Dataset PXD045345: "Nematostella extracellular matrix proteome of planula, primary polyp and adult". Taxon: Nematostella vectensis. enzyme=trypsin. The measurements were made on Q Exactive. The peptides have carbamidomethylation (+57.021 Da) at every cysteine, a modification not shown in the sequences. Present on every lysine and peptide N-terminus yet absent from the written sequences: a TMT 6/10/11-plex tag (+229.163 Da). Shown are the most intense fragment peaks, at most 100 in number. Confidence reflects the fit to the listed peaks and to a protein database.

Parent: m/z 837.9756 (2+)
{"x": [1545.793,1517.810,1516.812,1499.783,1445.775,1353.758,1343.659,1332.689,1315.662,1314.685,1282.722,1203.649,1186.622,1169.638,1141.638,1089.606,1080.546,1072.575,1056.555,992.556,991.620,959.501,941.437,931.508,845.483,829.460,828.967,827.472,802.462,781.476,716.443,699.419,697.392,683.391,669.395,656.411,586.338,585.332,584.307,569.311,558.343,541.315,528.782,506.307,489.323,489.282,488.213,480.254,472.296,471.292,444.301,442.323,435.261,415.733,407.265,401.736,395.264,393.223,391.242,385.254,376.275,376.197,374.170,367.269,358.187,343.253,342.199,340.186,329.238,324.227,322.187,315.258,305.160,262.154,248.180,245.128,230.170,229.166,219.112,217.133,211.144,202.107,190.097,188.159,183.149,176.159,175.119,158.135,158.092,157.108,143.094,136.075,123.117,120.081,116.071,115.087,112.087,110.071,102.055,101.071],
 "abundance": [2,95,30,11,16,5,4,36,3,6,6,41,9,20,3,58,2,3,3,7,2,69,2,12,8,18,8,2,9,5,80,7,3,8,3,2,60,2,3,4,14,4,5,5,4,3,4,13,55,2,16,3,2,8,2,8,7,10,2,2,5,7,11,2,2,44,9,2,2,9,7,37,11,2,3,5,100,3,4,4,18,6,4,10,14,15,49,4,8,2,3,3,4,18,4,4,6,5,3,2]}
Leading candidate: LENPFEPLIAFR
Probability correct: 99%
Chemical formula: C77[13C]4H124N17[15N]O20; Precursor error: +1.4 ppm; Matched intensity: 74%; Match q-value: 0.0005; From protein: N-alpha-acetyltransferase 40 (NEMVEDRAFT_v1g233638, A7SV95); Location: 23-34; Taxon: Nematostella vectensis; Stretches of unproven order: none
Fragment ions: 175.119 (y1+), 322.187 (y2+), 393.223 (y3+), 506.307 (y4+), 716.443 (y6+), 845.483 (y7+), 992.556 (y8+), 1089.606 (y9+), 1203.649 (y10+), 1332.689 (y11+), 343.253 (b1+), 472.296 (b2+), 586.338 (b3+), 683.391 (b4+), 959.501 (b6+), 1056.555 (b7+), 1169.638 (b8+), 1282.722 (b9+), 1353.758 (b10+), 157.108 (y1-H2O+), 158.092 (y1-NH3+), 305.160 (y2-NH3+), 376.197 (y3-NH3+), 489.282 (y4-NH3+), 699.419 (y6-NH3+), 827.472 (y7-H2O+), 1072.575 (y9-NH3+), 1186.622 (y10-NH3+), 1314.685 (y11-H2O+), 1315.662 (y11-NH3+), 569.311 (b3-NH3+), 315.258 (a1+), 444.301 (a2+), 558.343 (a3+), 931.508 (a6+), 1141.638 (a8+), 828.967 (p-H2O++), 829.460 (p-NH3++), 183.149 (int PL-CO), 211.144 (int PL), 217.133 (int PF-CO), 219.112 (int AF), 245.128 (int PF), 324.227 (int PLI), 340.186 (int EPL), 374.170 (int PFE), 395.264 (int PLIA), 488.213 (int ENPF), 584.307 (int PFEPL), 697.392 (int PFEPLI), 102.055 (imm. E), 112.087 (imm. R-NH3), 120.081 (imm. F), 230.170 (intact tag)